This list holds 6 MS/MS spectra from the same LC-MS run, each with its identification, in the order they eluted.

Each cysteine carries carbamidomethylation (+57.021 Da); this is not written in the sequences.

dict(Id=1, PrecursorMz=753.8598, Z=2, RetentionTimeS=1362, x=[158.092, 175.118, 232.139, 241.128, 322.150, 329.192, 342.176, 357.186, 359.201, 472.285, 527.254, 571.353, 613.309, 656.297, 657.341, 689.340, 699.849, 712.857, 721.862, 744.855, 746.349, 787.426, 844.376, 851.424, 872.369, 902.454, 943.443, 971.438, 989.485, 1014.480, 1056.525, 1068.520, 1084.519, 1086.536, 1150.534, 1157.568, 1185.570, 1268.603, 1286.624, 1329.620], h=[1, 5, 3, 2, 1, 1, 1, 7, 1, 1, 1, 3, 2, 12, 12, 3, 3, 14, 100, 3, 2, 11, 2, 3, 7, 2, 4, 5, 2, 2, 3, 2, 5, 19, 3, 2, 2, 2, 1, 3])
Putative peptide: EARPSDSEVLTM[Oxidation]R, 99%
Bond coverage: 8 of 12
Protein: Polyribonucleotide nucleotidyltransferase (pnp, A5FJZ1)
Residues: 83-95
Ion assignments: y1-17 at 158.092 | y1 at 175.118 | y2 at 322.150 | a3 at 329.192 | b3 at 357.186 | y3-64 at 359.201 | y4-64 at 472.285 | y5-64 at 571.353 | b6 at 656.297 | y12-64^2 at 657.341 | y12^2 at 689.340 | parent-64^2 at 721.862 | parent-18^2 at 744.855 | y7-64 at 787.426 | a8 at 844.376 | y7 at 851.424 | b8 at 872.369 | y8-64 at 902.454 | a9 at 943.443 | b9 at 971.438 | y9-64 at 989.485 | a10 at 1056.525 | b10 at 1084.519 | y10-64 at 1086.536 | y10 at 1150.534 | a11 at 1157.568 | b11 at 1185.570 | b12-64 at 1268.603

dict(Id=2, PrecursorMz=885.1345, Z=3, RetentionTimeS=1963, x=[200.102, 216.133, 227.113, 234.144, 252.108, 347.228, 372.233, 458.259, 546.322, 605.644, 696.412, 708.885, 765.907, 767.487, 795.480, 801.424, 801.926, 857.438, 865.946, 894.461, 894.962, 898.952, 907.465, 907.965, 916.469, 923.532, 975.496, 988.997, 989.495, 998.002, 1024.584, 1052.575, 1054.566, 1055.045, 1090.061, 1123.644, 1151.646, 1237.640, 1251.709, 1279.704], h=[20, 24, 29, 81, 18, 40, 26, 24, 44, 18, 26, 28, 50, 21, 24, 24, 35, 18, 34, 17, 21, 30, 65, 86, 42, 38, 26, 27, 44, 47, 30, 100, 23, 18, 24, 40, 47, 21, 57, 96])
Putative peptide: SRKPLNVQEVQHNAETYIAQLSK, 99%
Bond coverage: 17 of 22
Protein: Tyrosine--tRNA ligase (Fjoh_3386, A5FEG7)
Residues: 88-110
Ion assignments: int(AQ) at 200.102 | y2-18 at 216.133 | b2-17 at 227.113 | y2 at 234.144 | int(HN) at 252.108 | y3 at 347.228 | b3 at 372.233 | y4-17 at 458.259 | y5 at 546.322 | b6 at 696.412 | b12^2 at 708.885 | b13^2 at 765.907 | a7 at 767.487 | b7 at 795.480 | b14^2 at 801.424 | b14^2+i at 801.926 | b15-17^2 at 857.438 | b15^2 at 865.946 | b16-18^2 at 907.465 | b16-17^2 at 907.965 | b16^2 at 916.469 | b8 at 923.532 | b17-18^2 at 988.997 | b17-17^2 at 989.495 | b17^2 at 998.002 | a9 at 1024.584 | b9 at 1052.575 | b19^2 at 1090.061 | b10 at 1151.646 | y11 at 1237.640 | a11 at 1251.709 | b11 at 1279.704

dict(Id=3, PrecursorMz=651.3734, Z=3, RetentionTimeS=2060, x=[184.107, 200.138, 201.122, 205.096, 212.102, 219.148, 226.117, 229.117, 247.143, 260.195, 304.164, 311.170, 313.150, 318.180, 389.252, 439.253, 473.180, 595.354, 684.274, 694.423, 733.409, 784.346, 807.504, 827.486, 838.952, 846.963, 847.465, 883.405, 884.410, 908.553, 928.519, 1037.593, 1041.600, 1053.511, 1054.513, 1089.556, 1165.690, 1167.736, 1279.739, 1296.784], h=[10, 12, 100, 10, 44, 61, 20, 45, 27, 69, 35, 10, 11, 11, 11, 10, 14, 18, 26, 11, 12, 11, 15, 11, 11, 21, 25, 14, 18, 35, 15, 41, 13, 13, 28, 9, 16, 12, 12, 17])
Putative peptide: DLANNKETLVRPLLDLK, 90%
Bond coverage: 4 of 16
Protein: Candidate pectin or pectate lyase Polysaccharide lyase family 1 (Fjoh_4093, A5FCG8)
Residues: 554-570
Ion assignments: a2 at 201.122 | b2 at 229.117 | y2 at 260.195 | int(PLLD) at 439.253 | b15^2 at 846.963 | b15^2+i at 847.465 | y10 at 1167.736 | y11 at 1296.784

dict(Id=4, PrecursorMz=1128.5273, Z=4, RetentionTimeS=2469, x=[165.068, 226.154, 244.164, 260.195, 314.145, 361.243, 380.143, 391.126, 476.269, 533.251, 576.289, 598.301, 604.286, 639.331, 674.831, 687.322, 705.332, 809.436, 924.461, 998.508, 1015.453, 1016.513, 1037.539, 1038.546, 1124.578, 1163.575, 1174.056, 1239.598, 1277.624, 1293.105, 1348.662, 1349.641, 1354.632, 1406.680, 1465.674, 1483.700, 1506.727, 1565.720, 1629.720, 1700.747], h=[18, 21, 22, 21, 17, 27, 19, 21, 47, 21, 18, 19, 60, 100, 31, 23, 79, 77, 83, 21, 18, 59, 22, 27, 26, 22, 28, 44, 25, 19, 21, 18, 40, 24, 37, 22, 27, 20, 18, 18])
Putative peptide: FFTHATPTLFNAGTPKPQM[Oxidation]SSCFLLAM[Oxidation]QDDSIDGIYDTLK, 99%
Bond coverage: 22 of 39
Protein: Ribonucleoside-diphosphate reductase (Fjoh_0521, A5FMM0)
Residues: 196-235
Ion assignments: int(PK) at 226.154 | y2 at 260.195 | y3 at 361.243 | int(YDT) at 380.143 | int(M[Oxidation]QD) at 391.126 | y4 at 476.269 | b4 at 533.251 | a5 at 576.289 | int(PKPQM[Oxidation]) at 598.301 | b5 at 604.286 | y5 at 639.331 | b12^2 at 674.831 | b6-18 at 687.322 | b6 at 705.332 | y7 at 809.436 | y8 at 924.461 | b9-18 at 998.508 | b9 at 1016.513 | y9 at 1037.539 | y9+i at 1038.546 | y10 at 1124.578 | b10 at 1163.575 | y11 at 1239.598 | b11 at 1277.624 | b23^2 at 1293.105 | b12 at 1348.662 | b24^2 at 1349.641 | y12 at 1354.632 | b14 at 1506.727 | y14-64 at 1565.720 | y14 at 1629.720 | y15 at 1700.747

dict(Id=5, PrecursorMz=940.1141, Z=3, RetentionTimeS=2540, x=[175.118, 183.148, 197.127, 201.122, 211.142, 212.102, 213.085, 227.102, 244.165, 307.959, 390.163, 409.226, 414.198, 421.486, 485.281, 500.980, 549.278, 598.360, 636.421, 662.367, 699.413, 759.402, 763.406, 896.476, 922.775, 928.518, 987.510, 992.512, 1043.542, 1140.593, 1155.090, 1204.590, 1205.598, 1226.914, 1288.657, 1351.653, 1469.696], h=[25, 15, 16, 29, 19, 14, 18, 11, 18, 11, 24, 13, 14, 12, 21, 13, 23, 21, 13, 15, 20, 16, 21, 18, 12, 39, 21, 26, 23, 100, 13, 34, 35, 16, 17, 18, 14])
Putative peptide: GAKPEYLVEFDSMFPDTQTIIM[Oxidation]NR, 90%
Bond coverage: 9 of 23
Protein: DNA 3'-5' helicase (Fjoh_3773, A5FDD0)
Residues: 261-284
Ion assignments: y1 at 175.118 | int(PEY) at 390.163 | y4-64 at 485.281 | y4 at 549.278 | y5-64 at 598.360 | y5 at 662.367 | y6-64 at 699.413 | b7 at 759.402 | y6 at 763.406 | y8-64 at 928.518 | b9 at 987.510 | y8 at 992.512 | y9-64 at 1043.542 | y10-64 at 1140.593 | y10 at 1204.590 | y10+i at 1205.598 | y11 at 1351.653

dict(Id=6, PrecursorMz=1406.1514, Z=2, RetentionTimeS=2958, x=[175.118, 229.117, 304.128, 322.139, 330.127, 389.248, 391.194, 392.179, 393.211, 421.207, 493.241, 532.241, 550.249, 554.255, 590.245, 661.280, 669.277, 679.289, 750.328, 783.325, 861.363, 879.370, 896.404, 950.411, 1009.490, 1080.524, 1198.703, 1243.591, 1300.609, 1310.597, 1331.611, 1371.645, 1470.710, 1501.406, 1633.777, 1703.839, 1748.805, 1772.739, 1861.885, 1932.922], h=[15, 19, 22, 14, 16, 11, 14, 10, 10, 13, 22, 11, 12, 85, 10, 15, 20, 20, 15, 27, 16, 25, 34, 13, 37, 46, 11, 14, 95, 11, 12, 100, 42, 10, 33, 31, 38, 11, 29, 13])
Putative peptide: ASYVEEAEALDYVAGYALLNDYSER, 99%
Bond coverage: 21 of 24
Protein: 5-oxopent-3-ene-1,2,5-tricarboxylate decarboxylase (Fjoh_4120, A5FCD8)
Residues: 136-160
Ion assignments: y1 at 175.118 | int(VE) at 229.117 | b3-18 at 304.128 | b3 at 322.139 | int(EEA) at 330.127 | y3 at 391.194 | int(YVE) at 392.179 | a4 at 393.211 | b4 at 421.207 | b5-18 at 532.241 | b5 at 550.249 | y4 at 554.255 | b6-18 at 661.280 | y5 at 669.277 | b6 at 679.289 | b7 at 750.328 | y6 at 783.325 | b8-18 at 861.363 | b8 at 879.370 | y7 at 896.404 | b9 at 950.411 | y8 at 1009.490 | y9 at 1080.524 | y10 at 1243.591 | y11 at 1300.609 | y12 at 1371.645 | y13 at 1470.710 | y14 at 1633.777 | y15 at 1748.805 | y16 at 1861.885 | y17 at 1932.922

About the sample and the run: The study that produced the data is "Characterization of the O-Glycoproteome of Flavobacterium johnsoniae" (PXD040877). The sample derives from Flavobacterium johnsoniae UW101. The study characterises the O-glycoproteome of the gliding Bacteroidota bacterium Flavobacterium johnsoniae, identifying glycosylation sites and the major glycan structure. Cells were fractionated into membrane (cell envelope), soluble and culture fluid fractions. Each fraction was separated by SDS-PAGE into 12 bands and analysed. Sample conditions: strain: UW101; material: soluble fraction; extract: SDS-PAGE gel bands, trypsin digest. Digest: trypsin. Recorded on Orbitrap Fusion Lumos.